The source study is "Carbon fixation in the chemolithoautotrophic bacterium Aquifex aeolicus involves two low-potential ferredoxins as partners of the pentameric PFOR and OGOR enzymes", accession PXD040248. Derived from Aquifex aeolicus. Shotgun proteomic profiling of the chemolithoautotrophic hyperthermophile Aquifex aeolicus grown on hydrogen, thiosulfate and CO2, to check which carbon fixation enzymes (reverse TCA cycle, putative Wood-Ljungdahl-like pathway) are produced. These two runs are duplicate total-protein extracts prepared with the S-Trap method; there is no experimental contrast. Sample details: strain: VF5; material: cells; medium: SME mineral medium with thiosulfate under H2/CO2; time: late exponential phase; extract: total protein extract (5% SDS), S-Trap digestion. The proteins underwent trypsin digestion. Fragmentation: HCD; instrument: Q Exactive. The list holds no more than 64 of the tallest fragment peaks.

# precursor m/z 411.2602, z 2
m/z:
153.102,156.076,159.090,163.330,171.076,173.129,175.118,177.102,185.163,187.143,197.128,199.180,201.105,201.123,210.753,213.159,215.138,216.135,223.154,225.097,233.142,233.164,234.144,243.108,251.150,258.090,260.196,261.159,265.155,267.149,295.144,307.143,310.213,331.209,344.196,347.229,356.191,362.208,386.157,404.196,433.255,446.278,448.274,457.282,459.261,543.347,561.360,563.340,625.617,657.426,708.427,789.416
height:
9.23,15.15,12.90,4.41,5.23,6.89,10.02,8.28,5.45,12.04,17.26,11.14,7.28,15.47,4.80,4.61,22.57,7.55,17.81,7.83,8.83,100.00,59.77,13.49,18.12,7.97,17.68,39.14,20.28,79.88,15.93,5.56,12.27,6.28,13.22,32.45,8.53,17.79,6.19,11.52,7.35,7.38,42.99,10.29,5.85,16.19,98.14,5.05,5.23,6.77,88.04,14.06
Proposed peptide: IFLTLSK 99%
Mods: none; Calculated monoisotopic mass: 820.5058 Da; Error: +0.0 ppm; Bonds covered: 5 of 6; Source protein: Uncharacterized protein aq_545 (aq_545, O66822); Position in protein: 317-323; Taxon: Aquifex aeolicus; Measured neutral mass: 820.506 Da; Order not shown by the fragments: S6-K7
Interpreted peaks: 173.129 int(LS-CO), 187.143 int(LT-CO), 197.128 int(LT-H2O), 201.123 int(LS), 215.138 int(LT), 216.135 y2-H2O, 233.164 a2, 234.144 y2, 261.159 b2, 344.196 int(FLT-H2O), 347.229 y3, 362.208 int(FLT), 448.274 y4, 457.282 b4-H2O, 543.347 y5-H2O, 561.360 y5, 708.427 y6